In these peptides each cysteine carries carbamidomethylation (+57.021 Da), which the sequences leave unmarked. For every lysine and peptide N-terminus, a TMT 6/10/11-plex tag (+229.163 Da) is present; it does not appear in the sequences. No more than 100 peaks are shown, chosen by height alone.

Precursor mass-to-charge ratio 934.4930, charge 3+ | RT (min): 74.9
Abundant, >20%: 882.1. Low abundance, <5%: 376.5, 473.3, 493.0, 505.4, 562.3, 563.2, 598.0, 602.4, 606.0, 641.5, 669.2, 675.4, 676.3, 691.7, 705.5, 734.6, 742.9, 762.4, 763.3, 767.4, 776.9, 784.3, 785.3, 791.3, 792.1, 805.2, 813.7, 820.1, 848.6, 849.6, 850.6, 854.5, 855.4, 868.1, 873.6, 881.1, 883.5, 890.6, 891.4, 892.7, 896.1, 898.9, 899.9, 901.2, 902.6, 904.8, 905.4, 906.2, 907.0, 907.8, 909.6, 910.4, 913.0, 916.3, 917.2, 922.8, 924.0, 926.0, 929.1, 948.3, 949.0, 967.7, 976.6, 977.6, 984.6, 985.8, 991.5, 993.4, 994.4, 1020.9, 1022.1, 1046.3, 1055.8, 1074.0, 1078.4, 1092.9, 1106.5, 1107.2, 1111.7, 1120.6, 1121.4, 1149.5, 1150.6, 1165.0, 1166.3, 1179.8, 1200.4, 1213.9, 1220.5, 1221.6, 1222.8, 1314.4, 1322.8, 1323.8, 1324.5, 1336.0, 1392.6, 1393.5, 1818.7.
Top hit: REGLVAEPEAQGDGGLSGSSLGEK
Probability: 90%
Modified residues: only the fixed ones | Precursor mass error: -1.3 ppm | Share of listed intensity explained: 5% | Bonds covered: 1 of 23 | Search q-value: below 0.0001 | Protein's organism: Mus musculus | Neutral mass: 2800.457 Da | Order not shown by the fragments: R1-D13, G14-K24
Peak identities: b13^2 at 791.3; y11 at 1220.5; y11 isotope at 1221.6

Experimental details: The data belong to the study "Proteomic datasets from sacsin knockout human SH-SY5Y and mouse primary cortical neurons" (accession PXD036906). organism=Mus musculus. Protein cleavage by trypsin. Fragmented using CID. The fragment scans are low resolution (about ±0.5 m/z).